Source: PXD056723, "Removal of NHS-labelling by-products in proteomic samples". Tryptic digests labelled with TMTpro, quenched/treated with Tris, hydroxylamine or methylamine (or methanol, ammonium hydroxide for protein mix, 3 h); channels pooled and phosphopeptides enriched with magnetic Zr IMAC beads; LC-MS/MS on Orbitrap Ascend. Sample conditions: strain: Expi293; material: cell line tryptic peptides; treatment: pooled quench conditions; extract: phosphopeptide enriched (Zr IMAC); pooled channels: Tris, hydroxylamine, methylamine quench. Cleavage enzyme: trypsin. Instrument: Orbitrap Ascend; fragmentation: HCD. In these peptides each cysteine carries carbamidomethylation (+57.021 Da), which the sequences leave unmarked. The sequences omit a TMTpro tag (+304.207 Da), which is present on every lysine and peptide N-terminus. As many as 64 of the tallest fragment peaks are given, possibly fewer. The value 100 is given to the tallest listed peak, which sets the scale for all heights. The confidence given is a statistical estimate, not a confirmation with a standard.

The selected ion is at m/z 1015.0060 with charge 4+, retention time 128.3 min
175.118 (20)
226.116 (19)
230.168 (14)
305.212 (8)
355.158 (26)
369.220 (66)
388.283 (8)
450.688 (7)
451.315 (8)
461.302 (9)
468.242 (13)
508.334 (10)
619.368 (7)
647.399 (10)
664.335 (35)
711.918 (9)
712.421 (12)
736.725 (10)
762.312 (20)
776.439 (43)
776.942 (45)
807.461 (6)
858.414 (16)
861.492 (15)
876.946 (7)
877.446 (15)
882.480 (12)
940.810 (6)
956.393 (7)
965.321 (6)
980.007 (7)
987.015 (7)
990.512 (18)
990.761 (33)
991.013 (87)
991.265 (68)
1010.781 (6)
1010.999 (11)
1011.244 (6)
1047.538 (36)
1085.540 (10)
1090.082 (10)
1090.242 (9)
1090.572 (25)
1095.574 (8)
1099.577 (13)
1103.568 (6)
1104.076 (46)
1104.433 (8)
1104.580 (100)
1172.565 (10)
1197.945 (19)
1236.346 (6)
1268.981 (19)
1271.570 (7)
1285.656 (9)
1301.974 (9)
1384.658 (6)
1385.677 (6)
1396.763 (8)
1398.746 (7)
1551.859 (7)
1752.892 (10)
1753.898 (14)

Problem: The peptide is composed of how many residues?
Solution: The peptide is 31 residues long.

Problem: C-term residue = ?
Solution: R, arginine.

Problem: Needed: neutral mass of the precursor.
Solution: 4055.995 Da. Working: subtract the proton mass 1.00728 from the m/z, then multiply by 4.

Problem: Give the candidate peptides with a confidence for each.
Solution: GVSALEKEEPDSENIPQELLSNLGHPES(+79.97)PPR
How sure: 99%

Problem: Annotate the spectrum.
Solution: 175.118 is y1, 305.212 is cleaved tag, 355.158 is int. PQE, 369.220 is y3, 461.302 is b2, 468.242 is int. IPQE, 619.368 is b4, 647.399 is b7++, 664.335 is y6-H3PO4, 711.918 is b8++, 712.421 is b8++ 13C, 762.312 is y6, 776.439 is b9++, 776.942 is b9++ 13C, 858.414 is y8-H3PO4, 861.492 is b6, 876.946 is y16-H3PO4++, 882.480 is b11++, 956.393 is y8, 990.512 is b13++, 1047.538 is b14++, 1085.540 is y10-H3PO4, 1095.574 is b15-NH3++, 1104.076 is b15++, 1104.580 is b15++ 13C, 1172.565 is y11-H3PO4, 1285.656 is y12-H3PO4, 1398.746 is y13-H3PO4, 1551.859 is b9, 1752.892 is y16-H3PO4, 1753.898 is y16-H3PO4 13C

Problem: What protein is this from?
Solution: S-phase kinase-associated protein 2 (SKP2, Q13309, Homo sapiens), residues 37 to 67.

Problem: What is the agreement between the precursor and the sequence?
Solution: Theoretical m/z 1015.0157; mass error -9.6 ppm.

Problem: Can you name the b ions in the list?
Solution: b2, b4, b6, b7, b8, b9, b11, b13, b14 and b15.

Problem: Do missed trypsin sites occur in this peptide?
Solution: 1 skipped, after K7.